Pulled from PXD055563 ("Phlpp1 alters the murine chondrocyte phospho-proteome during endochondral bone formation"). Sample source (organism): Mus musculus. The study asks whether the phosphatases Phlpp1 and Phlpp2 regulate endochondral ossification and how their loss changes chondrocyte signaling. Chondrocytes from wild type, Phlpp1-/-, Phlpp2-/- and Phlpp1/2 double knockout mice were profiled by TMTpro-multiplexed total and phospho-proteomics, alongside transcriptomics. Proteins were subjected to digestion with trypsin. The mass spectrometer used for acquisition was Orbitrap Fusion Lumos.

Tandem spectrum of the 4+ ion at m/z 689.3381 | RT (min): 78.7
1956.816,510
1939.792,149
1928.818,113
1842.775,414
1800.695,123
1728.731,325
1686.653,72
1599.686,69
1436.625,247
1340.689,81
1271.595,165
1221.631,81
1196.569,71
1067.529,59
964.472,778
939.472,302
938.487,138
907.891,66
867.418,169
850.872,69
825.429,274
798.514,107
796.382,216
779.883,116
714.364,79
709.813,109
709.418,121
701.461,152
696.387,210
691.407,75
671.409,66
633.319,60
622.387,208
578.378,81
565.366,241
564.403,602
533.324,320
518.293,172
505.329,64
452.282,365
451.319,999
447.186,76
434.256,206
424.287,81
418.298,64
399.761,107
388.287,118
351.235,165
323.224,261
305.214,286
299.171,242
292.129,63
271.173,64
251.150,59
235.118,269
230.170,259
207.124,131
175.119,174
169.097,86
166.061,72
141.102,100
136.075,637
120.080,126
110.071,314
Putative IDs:
1. (tmtpro)-FLGSNDEEMSYENNPHIK(tmtpro) plus a sodium ion in place of a proton (+21.982 Da), site not determined [90%]
Source protein: Collagen alpha-1(XI) chain (Col11a1, Q61245)
Organism: Mus musculus
Neutral mass: 2753.323 Da
Peak labels: 110.071 imm(H), 120.080 imm(F), 136.075 imm(Y), 207.124 internal PH-CO, 235.118 internal PH, 251.150 internal HI, 305.214 tag ion, 351.235 y3(2+), 399.761 y4(2+), 424.287 a1, 451.319 y1, 452.282 b1, 564.403 y2, 565.366 b2, 622.387 b3, 691.407 b4-H2O, 701.461 y3, 709.418 b4, 714.364 y9(2+), 779.883 y10(2+), 798.514 y4, 938.487 b6, 1067.529 b7, 1196.569 b8, 1340.689 y8, 1728.731 b12, 1842.775 b13, 1928.818 a14, 1939.792 b14-NH3, 1956.816 b14